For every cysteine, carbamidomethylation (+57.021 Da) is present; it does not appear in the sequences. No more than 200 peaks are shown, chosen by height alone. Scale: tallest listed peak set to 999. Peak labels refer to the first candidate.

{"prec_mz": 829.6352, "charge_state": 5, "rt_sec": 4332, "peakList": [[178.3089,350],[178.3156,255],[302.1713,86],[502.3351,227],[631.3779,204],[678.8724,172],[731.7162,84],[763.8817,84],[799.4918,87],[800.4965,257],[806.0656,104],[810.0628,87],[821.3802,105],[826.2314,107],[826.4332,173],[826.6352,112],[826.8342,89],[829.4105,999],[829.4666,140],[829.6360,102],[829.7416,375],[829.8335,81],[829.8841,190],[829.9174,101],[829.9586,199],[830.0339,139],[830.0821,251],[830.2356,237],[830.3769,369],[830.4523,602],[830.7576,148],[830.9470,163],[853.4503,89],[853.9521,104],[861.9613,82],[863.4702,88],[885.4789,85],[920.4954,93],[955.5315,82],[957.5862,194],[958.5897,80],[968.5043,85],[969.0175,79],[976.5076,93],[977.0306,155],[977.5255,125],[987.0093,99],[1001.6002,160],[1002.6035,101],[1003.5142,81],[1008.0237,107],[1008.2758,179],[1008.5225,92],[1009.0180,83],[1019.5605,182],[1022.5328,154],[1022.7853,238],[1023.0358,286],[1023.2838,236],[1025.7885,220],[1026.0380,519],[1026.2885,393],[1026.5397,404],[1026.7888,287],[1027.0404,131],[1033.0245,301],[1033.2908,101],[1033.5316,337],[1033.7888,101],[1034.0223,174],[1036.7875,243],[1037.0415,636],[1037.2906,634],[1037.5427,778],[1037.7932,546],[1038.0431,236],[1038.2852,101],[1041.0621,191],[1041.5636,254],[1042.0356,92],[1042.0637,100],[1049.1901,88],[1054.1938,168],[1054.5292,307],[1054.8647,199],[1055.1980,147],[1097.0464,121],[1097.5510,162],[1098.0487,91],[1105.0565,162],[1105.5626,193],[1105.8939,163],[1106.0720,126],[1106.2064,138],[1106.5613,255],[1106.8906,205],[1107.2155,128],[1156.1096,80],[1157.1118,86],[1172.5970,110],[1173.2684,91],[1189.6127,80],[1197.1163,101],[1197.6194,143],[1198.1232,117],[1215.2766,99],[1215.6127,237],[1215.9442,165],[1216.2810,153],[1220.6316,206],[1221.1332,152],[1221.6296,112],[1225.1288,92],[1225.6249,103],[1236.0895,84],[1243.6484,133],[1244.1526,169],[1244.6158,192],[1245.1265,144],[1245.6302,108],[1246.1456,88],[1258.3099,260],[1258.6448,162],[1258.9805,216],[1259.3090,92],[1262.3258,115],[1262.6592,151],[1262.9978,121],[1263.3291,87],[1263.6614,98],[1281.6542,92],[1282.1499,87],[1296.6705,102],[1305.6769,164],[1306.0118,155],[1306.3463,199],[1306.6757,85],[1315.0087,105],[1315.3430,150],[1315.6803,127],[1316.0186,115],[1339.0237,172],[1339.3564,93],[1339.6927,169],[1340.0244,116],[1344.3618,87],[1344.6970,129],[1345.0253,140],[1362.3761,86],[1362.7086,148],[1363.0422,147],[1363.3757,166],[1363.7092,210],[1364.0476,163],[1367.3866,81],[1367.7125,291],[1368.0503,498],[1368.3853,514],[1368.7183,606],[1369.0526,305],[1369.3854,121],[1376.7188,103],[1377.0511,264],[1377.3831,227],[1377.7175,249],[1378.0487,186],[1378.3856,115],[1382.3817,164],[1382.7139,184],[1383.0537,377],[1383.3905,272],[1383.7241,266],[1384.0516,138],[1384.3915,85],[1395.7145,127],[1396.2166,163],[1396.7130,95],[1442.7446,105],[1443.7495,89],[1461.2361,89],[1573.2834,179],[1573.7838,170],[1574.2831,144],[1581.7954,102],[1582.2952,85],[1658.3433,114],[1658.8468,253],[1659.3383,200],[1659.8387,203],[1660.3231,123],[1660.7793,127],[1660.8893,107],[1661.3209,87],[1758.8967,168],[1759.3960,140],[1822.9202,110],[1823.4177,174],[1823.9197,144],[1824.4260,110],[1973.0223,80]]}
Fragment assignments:
502.34 c5
631.38 c6
678.87 c12^2
731.72 b20^3
826.23 parent-NH3^5
826.43 parent-NH3^5 iso1
826.64 parent-NH3^5 iso2
826.83 parent-NH3^5 iso3
829.64 parent^5
829.83 parent^5 iso1
853.45 z15^2
853.95 z15^2 iso1
920.50 c17^2
976.51 y17^2
977.03 c18^2
977.53 c18^2 iso1
1001.60 c9
1002.60 c9 iso1
1036.79 parent^4
1037.04 parent^4 iso1
1037.29 parent^4 iso2
1037.54 parent^4 iso3
1041.06 c19^2
1041.56 c19^2 iso1
1042.06 c19^2 iso2
1054.19 y28^3
1054.53 y28^3 iso1
1054.86 y28^3 iso2
1055.20 y28^3 iso3
1097.05 z19^2
1097.55 z19^2 iso1
1098.05 z19^2 iso2
1105.06 y19^2
1105.56 y19^2 iso1
1106.07 y19^2 iso2
1156.11 c21^2
1197.12 y21^2
1197.62 y21^2 iso1
1198.12 y21^2 iso2
1215.28 z32^3
1215.61 z32^3 iso1
1215.94 z32^3 iso2
1216.28 z32^3 iso3
1220.63 c22^2
1221.13 c22^2 iso1
1221.63 c22^2 iso2
1262.33 c34^3
1262.66 z11+H
1263.66 z11+H iso1
1281.65 z23^2
1282.15 z23^2 iso1
1339.02 c36^3
1339.36 c36^3 iso1
1339.69 c36^3 iso2
1340.02 c36^3 iso3
1442.74 c26^2
1658.34 c30^2
1658.85 c30^2 iso1
1659.34 c30^2 iso2
1659.84 c30^2 iso3
Possible peptides:
1. VSGIKEEIKEPENINAALQETEAPYISIACDLIKETK (highly likely, 90%)
Formula: C181H299N45O63S
Theoretical neutral mass: 4143.1297 Da
Precursor mass error: +2.4 ppm
Intensity explained: 29%
Cleavages seen: 16 of 36
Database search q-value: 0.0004
Protein match: Reticulon-4 (RTN4, Q9NQC3)
Protein positions: 670-706

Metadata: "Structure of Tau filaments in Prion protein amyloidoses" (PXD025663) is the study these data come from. Organism(s): Homo sapiens. Sample conditions: material: frontal cortex; clinical group: Alzheimer disease; extract: sarkosyl-insoluble Tau fraction. Proteins were subjected to digestion with trypsin. Which instrument and fragmentation? Orbitrap Fusion Lumos and EThcD.